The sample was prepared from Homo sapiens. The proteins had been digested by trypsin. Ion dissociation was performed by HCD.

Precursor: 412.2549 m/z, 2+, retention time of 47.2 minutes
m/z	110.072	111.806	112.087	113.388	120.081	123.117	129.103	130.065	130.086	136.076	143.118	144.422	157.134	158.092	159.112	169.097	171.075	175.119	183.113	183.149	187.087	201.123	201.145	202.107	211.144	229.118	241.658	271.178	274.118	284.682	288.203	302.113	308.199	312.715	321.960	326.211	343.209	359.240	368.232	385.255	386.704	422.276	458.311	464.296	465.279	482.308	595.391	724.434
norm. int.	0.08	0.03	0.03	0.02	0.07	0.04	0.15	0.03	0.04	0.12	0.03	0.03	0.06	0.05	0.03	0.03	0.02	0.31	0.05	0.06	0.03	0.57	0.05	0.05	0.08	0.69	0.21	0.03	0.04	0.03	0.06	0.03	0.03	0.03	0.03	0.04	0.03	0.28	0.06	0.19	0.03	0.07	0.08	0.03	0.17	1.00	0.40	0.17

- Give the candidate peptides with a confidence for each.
  1. VEIPPIR - near certain, 99%

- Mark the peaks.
    112.087 immonium R-NH3
  158.092 y1-NH3
  175.119 y1
  183.149 internal IP-CO
  201.123 a2
  211.144 internal IP
  229.118 b2
  241.658 y4²⁺
  271.178 y2-NH3
  288.203 y2
  308.199 internal IPP
  368.232 y3-NH3
  385.255 y3
  464.296 y4-H2O
  465.279 y4-NH3
  482.308 y4
  595.391 y5
  724.434 y6

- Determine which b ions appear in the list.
  b2.